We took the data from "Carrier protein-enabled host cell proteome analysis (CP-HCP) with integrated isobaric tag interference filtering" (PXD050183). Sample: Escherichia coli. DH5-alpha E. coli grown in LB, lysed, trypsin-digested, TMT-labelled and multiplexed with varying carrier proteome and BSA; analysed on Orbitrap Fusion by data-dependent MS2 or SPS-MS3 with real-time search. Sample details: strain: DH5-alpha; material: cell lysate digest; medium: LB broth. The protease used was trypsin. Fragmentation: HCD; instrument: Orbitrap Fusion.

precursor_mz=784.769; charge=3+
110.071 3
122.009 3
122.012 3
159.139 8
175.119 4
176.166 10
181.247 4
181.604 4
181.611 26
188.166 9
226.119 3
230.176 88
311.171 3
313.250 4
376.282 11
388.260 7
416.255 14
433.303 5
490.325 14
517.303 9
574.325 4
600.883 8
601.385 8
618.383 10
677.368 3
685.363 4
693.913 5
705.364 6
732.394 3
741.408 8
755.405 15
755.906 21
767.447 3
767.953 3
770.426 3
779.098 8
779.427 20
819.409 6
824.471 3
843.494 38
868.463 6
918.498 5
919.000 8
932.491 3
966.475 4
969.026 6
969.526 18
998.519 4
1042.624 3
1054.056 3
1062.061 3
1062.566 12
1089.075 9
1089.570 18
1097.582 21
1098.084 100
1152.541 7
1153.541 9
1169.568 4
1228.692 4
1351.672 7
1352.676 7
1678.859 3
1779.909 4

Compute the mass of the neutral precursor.
The neutral mass is 2351.285 Da, from (m/z − 1.00728) × 3.

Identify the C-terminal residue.
Lysine (K)

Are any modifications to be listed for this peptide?
Modified: yes (a TMT 6/10/11-plex tag on the N-terminus, a TMT 6/10/11-plex tag on K9 and a TMT 6/10/11-plex tag on K15).

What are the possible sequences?
(tmt)-WTGMNFGEK(tmt)PQQGGK(tmt)
Est. probability: 0.99

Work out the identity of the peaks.
y1	376.282
a1	388.260
b1	416.255
y2	433.303
y3	490.325
b2	517.303
b3	574.325
y7^2+	600.883
y7^2+ M+1	601.385
y4	618.383
a4	677.368
y9^2+	693.913
b4	705.364
b9^2+	755.405
b9^2+ M+1	755.906
y10^2+	767.447
y10^2+ M+1	767.953
prec-NH3^3+	779.098
prec-NH3^3+ M+1	779.427
b5	819.409
y11^2+	824.471
y6	843.494
y13^2+	918.498
y13^2+ M+1	919.000
b6	966.475
y14^2+	969.026
b8	1152.541
b8 M+1	1153.541

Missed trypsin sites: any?
Zero missed sites.

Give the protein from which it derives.
Beta-glucuronidase (uidA, P05804), residues 588 to 602.

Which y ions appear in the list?
y1, y2, y3, y4, y6, y7, y9, y10, y11, y13 and y14.